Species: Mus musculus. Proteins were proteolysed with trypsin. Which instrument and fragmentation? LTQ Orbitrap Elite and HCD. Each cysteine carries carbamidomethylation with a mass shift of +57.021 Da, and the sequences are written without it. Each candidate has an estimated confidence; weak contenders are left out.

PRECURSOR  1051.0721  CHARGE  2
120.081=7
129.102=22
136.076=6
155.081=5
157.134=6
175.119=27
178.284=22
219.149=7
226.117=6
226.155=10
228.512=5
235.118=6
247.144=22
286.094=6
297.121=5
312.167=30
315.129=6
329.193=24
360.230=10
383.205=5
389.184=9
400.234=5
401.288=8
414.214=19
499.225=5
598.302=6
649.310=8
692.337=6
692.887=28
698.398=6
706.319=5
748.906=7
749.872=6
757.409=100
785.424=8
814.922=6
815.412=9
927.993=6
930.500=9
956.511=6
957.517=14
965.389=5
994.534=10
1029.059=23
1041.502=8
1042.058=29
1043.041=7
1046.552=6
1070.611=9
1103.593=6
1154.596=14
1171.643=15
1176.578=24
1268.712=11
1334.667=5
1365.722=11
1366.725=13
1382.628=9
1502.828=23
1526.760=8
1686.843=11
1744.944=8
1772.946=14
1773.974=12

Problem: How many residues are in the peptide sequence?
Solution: Length: 21 residues.

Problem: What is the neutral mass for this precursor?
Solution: Mass (neutral) 2100.130 Da, computed as (m/z − 1.00728) × 2.

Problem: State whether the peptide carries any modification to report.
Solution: No, nothing to report.

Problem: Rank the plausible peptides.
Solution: VFLLDEGRTITAGAGSLAPGR
Estimated probability: 99%

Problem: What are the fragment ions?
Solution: 120.081: F immonium | 155.081: int(PG) | 175.119: y1 | 219.149: a2 | 226.117: int(APG) | 247.144: b2 | 312.167: y3-NH3 | 329.193: y3 | 360.230: b3 | 383.205: y4-NH3 | 400.234: y4 | 692.887: y15^2 | 748.906: y16-NH3^2 | 757.409: y16^2 | 785.424: y9 | 814.922: y17^2 | 927.993: y19^2 | 930.500: b8 | 957.517: y11 | 1042.058: p-H2O^2 | 1070.611: y12 | 1154.596: y13-NH3 | 1171.643: y13 | 1772.946: b18